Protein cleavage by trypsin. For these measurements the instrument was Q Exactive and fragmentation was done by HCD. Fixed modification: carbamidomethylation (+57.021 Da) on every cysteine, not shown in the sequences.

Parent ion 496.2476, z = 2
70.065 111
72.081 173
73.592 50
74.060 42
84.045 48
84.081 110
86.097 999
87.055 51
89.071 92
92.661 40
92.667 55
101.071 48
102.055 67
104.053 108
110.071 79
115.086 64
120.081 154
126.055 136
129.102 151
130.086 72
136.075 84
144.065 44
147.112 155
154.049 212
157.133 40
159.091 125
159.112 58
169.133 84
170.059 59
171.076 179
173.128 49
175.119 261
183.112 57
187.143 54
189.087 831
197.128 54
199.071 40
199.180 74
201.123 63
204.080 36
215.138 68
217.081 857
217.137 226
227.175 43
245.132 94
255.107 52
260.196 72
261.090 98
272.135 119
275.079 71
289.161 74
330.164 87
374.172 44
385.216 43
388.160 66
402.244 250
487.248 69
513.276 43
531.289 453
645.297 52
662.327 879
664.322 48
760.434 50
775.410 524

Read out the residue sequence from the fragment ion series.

Since the precursor at m/z 496.2476 has charge 2+, its neutral mass is 990.481 Da.

Beginning at water plus a proton (19.018), read the y ions from the C-terminus:
y1 175.119: +156.101 = R
y2 289.161: +114.042 = N
y3 402.244: +113.083 = L/I
y4 531.289: +129.045 = E
y5 662.327: +131.038 = M
y6 775.410: +113.083 = L/I
From the last y ion up to MH+: 216.08 = a gap consistent with D + T, or E + S

b ions: N-terminus first, starting mass one proton (1.007):
b2 217.081: +216.074 = a gap consistent with D + T, or E + S
b3 330.164: +113.083 = L/I

Result: {216.074}LMELNR, incomplete where a mass is shown. Any L could be I.

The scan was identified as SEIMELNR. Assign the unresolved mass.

The gap of 216.074 is SE, calculated 216.075.
Its calculated mass is 990.480 Da, and the precursor gives 990.481.

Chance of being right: 99%
Peak annotations:
E-H2O immonium	84.05
L/I immonium	86.10
N immonium	87.06
E immonium	102.06
M immonium	104.05
y1	175.12
a2	189.09
b2-H2O	199.07
b2	217.08
int(IM-CO)	217.14
int(IM)	245.13
int(ME)	261.09
y2-NH3	272.14
y2	289.16
b3	330.16
int(EIM)	374.17
y3-NH3	385.22
y3	402.24
y4-H2O	513.28
y4	531.29
y5-NH3	645.30
y5	662.33
y6	775.41